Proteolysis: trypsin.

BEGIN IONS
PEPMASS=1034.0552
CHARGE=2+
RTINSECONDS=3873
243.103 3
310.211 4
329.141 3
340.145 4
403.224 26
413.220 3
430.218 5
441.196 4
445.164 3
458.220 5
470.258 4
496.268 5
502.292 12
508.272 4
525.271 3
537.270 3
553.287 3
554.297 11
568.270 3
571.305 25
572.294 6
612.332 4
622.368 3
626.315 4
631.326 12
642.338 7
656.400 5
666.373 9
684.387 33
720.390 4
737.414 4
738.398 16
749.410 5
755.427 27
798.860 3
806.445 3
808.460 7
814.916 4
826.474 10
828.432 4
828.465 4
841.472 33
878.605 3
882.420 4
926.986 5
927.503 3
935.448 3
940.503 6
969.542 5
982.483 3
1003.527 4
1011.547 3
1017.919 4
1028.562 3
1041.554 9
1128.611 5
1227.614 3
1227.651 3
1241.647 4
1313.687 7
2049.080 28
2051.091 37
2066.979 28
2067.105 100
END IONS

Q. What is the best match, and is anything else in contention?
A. TLNELLAANTGQPIEVVER
Reliability: very strong

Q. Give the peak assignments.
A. 403.224 y3 +VER | 502.292 y4 +V | 631.326 y5 +E | 841.472 y7 +PI | 969.542 y8 +Q | 1241.647 y11 +NTG | 926.986 y17^2 | 458.220 b4 | 571.305 b5 +L | 684.387 b6 +L | 755.427 b7 +A | 826.474 b8 +A | 940.503 b9 +N | 1041.554 b10 +T | 612.332 y11-H2O^2 | 441.196 b4-NH3 | 553.287 b5-H2O | 666.373 b6-H2O | 737.414 b7-H2O | 738.398 b7-NH3 | 808.460 b8-H2O | 2067.105 precursor | 470.258 internal LNEL

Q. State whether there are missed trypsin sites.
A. No, none.

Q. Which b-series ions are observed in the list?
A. b4, b5, b6, b7, b8, b9 and b10.

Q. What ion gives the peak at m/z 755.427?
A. m/z 755.427 is b7: the first 7 residues (TLNELLA), charge 1+.